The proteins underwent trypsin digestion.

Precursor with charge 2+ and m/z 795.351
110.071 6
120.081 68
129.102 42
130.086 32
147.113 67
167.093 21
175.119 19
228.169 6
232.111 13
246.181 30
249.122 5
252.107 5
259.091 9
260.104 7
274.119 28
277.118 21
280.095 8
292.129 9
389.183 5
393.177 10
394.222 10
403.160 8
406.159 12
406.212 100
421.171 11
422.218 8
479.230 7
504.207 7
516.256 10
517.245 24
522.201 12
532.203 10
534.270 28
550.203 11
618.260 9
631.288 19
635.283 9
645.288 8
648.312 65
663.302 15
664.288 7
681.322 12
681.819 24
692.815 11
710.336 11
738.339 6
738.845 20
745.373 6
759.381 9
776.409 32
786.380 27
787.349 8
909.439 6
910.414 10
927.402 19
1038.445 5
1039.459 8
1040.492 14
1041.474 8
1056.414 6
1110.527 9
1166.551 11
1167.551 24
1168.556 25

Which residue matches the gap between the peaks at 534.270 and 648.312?
They sit 114.042 apart, and that matches asparagine (N) (residue mass 114.043).

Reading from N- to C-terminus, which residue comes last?
Lysine, written K.

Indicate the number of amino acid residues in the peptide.
A total of 13 residues.

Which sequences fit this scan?
GSFEELC(triox)KNQC(cam)VK
P(correct): 0.90

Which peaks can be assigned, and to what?
120.081 [imm F] | 129.102 [y1-18] | 130.086 [y1-17] | 147.113 [y1] | 228.169 [y2-18] | 246.181 [y2] | 249.122 [internal-FE-28] | 259.091 [internal-EE] | 274.119 [b3-18] | 277.118 [internal-FE] | 280.095 [internal-C(triox)K] | 292.129 [b3] | 389.183 [y3-17] | 393.177 [a4] | 403.160 [b4-18] | 406.159 [internal-FEE] | 406.212 [y3] | 421.171 [b4] | 516.256 [y4-18] | 517.245 [y4-17] | 522.201 [internal-C(triox)KNQ] | 532.203 [b5-18] | 534.270 [y4] | 631.288 [y5-17] | 645.288 [b6-18] | 648.312 [y5] | 663.302 [b6] | 759.381 [y6-17] | 776.409 [y6] | 927.402 [y7] | 1040.492 [y8]

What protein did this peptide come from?
Long-chain-fatty-acid--CoA ligase 5 (Acsl5, Q8JZR0), residues 604 to 616.